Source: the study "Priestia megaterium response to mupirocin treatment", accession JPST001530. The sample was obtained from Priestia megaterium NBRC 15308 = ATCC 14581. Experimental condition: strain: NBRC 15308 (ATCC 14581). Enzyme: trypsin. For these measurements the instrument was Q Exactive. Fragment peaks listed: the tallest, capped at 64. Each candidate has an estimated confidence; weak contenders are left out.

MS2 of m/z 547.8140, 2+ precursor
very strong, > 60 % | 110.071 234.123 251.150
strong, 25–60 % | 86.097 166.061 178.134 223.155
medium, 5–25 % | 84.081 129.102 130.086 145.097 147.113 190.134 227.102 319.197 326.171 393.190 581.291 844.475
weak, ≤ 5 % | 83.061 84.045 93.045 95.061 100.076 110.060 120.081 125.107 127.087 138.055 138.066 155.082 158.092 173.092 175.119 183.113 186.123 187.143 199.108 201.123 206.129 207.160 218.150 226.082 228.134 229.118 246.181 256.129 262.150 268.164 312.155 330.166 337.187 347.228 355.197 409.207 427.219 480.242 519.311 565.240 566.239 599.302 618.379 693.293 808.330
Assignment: LHPEVTATVK (near certain, 99%)
PTMs: none | Formula: C49H83N13O15 | Cleavages seen: 6 of 9 | Protein match: Large ribosomal subunit protein bL9 (rplI, A0A0B6AQZ8) | Taxon: Priestia megaterium | Observed mass: 1093.613 Da
Ions assigned: y1 = 147.113; y2 = 246.181; y3 = 347.228; y5 = 519.311; y6 = 618.379; y8 = 844.475; b2 = 251.150; y1-H2O = 129.102; y1-NH3 = 130.086; a2 = 223.155; internal TA-CO = 145.097; internal TA-H2O = 155.082; internal TA = 173.092; internal VT-H2O = 183.113; internal PE-CO = 199.108; internal VT = 201.123; internal PE = 227.102; internal EV = 229.118; internal EVT-H2O = 312.155; internal PEV = 326.171; internal EVT = 330.166; internal PEVT = 427.219; internal PEVTAT = 599.302; Imm-E-H2O = 84.045; Imm-K-NH3 = 84.081; Imm-L/I = 86.097; Imm-H = 110.071